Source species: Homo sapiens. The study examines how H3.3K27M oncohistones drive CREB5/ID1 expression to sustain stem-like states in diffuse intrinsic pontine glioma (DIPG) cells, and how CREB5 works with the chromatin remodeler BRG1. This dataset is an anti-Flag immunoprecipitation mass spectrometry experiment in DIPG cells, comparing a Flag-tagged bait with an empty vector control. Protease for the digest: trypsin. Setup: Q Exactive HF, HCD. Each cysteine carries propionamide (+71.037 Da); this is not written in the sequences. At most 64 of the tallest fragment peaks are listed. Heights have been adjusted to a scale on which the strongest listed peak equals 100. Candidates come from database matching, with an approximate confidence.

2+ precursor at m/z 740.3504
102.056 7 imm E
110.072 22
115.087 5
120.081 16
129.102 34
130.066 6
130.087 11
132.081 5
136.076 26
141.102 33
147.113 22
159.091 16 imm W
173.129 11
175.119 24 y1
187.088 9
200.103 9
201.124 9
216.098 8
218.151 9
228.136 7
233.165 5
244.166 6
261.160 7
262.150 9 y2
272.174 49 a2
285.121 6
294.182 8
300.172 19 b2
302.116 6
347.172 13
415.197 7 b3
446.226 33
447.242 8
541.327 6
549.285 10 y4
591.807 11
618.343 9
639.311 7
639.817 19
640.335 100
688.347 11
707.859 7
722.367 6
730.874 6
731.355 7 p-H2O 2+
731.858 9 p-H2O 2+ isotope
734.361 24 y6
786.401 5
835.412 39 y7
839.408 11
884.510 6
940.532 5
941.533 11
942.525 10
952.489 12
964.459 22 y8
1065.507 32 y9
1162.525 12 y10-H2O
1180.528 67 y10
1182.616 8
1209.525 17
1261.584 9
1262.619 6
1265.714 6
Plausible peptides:
  LWDTETGQCISR (confident, 99%)
Elemental formula: C62H98N18O22S; Precursor error: +2.6 ppm; Bonds covered: 8 of 11; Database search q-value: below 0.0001; Protein match: Pre-mRNA-processing factor 17 (CDC40, O60508); Protein's organism: Homo sapiens; Precursor neutral mass: 1478.686 Da; Residues whose order the peaks leave open: L1-W2, G7-Q8, C9-I10